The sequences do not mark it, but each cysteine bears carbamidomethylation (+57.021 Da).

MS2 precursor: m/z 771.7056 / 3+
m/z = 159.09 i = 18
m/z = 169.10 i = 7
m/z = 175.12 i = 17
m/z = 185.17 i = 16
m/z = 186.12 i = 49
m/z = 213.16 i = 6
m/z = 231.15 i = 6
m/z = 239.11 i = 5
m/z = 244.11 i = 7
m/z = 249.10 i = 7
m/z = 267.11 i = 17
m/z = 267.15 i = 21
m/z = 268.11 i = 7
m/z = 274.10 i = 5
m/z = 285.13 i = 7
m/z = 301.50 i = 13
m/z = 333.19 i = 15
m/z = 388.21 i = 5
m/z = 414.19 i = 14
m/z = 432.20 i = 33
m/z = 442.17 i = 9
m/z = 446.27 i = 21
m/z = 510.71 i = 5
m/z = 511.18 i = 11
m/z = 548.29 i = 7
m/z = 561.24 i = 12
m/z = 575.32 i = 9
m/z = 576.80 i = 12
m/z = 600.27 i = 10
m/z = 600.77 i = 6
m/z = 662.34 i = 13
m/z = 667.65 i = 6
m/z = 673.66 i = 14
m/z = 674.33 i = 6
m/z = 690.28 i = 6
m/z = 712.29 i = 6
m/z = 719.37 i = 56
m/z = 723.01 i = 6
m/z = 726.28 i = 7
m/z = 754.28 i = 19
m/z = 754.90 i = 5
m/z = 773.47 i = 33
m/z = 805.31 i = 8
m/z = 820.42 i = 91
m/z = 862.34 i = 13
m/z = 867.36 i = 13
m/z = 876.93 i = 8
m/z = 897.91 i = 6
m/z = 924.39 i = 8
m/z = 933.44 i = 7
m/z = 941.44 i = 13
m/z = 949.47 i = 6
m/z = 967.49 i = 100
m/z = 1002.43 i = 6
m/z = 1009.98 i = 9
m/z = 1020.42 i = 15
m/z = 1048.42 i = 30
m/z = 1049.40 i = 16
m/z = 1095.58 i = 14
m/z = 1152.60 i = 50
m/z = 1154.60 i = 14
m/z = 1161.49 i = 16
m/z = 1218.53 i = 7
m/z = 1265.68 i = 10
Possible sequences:
* FFHEEDGWIGKFTGSEIASR (99%)
PTMs: none; Monoisotopic mass: 2312.0862 Da; Bonds covered: 17 of 19; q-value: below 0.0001; Observed mass: 2312.095 Da; Residues whose order the peaks leave open: A18-S19
Assignments:
159.09,immonium W
175.12,y1
186.12,internal-GK
239.11,internal-HE-CO
244.11,internal-GW
249.10,internal-HE-H2O
267.11,internal-HE
267.15,a2
274.10,internal-GSE
285.13,internal-FH
333.19,y3
414.19,b3-H2O
432.20,b3
446.27,y4
511.18,internal-HEED
548.29,y10++
561.24,b4
575.32,y5
576.80,y11++
662.34,y6
673.66,y18+++
690.28,b5
719.37,y7
754.90,y14++
805.31,b6
820.42,y8
862.34,b7
876.93,y16++
949.47,y9-H2O
967.49,y9
1009.98,y18++
1020.42,a8
1048.42,b8
1095.58,y10
1152.60,y11
1161.49,b9
1218.53,b10
1265.68,y12

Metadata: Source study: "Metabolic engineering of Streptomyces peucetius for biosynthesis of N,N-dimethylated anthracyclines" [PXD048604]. Derived from Streptomyces peucetius subsp. caesius. Cleavage enzyme: trypsin. Mass spectrometer: Q Exactive HF. Fragmentation method: HCD.